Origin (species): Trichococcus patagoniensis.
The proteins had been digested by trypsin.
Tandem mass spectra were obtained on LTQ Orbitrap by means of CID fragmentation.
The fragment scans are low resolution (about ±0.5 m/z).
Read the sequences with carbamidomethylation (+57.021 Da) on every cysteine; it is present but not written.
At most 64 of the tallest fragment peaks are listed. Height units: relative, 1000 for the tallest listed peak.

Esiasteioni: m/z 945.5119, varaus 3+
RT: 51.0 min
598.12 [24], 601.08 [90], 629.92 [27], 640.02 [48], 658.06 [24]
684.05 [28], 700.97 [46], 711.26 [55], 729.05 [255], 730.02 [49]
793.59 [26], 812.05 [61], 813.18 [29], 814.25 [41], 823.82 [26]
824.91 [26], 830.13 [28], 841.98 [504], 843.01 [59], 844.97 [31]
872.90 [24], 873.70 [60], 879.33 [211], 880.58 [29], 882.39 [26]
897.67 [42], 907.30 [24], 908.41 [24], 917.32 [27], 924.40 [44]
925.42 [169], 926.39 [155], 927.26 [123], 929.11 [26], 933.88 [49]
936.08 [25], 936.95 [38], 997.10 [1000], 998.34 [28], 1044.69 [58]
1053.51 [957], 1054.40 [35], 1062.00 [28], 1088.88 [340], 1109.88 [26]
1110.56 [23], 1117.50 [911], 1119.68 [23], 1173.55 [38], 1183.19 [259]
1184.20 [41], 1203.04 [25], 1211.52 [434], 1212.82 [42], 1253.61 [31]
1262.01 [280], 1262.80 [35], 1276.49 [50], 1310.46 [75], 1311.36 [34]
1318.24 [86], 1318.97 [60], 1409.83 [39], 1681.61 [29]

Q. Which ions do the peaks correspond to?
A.
598.12,y6-H2O
601.08,b6
658.06,b7
729.05,b8
730.02,b8 isotope
841.98,y24 3+ or b9
879.33,y25 3+
897.67,y16 2+
917.32,y8
925.42,b10-H2O
997.10,y18 2+
1053.51,y19 2+
1088.88,y20 2+
1109.88,b21 2+
1117.50,y21 2+
1183.19,y22 2+
1211.52,y23 2+
1262.01,y24 2+
1310.46,y11
1311.36,y11 isotope
1318.24,y25 2+
1681.61,y15

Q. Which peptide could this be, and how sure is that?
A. VVITGMGAITPLGNTVTEYWDGIKNGK [0.90]

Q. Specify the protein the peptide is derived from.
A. 3-oxoacyl-[acyl-carrier-protein] synthase 2 (C8U37_10974, A0A2T5IKG9), residues 4 to 30.

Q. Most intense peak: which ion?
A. The ion y18 2+ accounts for m/z 997.10: the last 18 residues (TPLGNTVTEYWDGIKNGK), charge 2+.

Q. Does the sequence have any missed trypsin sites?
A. 1: after K24.